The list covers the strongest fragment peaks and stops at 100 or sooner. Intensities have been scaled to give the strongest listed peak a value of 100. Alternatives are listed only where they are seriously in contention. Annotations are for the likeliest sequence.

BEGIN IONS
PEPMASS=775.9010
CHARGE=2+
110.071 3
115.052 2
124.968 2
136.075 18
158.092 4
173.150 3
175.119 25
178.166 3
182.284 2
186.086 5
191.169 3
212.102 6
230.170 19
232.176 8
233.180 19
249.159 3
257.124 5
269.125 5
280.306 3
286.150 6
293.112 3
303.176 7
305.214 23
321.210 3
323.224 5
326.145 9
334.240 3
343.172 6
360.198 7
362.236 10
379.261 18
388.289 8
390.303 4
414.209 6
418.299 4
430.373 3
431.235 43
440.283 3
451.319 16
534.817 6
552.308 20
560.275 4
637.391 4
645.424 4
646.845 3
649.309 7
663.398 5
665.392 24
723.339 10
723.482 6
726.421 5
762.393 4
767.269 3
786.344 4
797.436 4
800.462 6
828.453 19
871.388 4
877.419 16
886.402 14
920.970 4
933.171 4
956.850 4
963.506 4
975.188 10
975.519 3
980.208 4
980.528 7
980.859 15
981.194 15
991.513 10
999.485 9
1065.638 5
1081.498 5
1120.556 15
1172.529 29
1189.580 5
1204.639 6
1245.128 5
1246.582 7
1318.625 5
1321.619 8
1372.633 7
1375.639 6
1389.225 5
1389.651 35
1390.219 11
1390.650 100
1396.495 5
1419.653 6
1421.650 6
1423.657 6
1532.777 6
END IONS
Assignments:
175.119,y1 +R
303.176,y2 +Q
360.198,y3 +G
431.235,y4 +A
560.275,y5 +E
723.339,y6 +Y
886.402,y7 +Y
999.485,y8 +L
362.236,b1 +[+304.2071]-G
552.308,b2 +W[+3.9949]
665.392,b3 +L
828.453,b4 +Y
991.513,b5 +Y
1120.556,b6 +E
158.092,y1-17
286.150,y2-17
343.172,y3-17
414.209,y4-17
1172.529,y9-17
334.240,a1
637.391,a3
800.462,a4
257.124,int AGQ
136.075,immonium Y
305.214,intact tag
Likeliest peptide: [+304.2071]-GW[+3.9949]LYYEAGQR, probability 90%
Mods: a TMTpro tag on the N-terminus and oxidation to kynurenine on W2
Calculated monoisotopic mass: 1549.7850 Da
Explained intensity: 38%
Bonds covered: 9 of 9
Protein: Plectin (Plec, Q9QXS1)
Position in protein: 4521-4530
Organism: Mus musculus
Measured neutral mass: 1549.787 Da
Stretches of unproven order: none

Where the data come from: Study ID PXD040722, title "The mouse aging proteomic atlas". The sample originates from Mus musculus. Experimental condition: strain: C57BL/6J; genotype: wild type; mixed in run: ages 6, 15, 24 and 30 months. Proteins were subjected to digestion with trypsin. Tandem mass spectra were obtained on Orbitrap Fusion Lumos.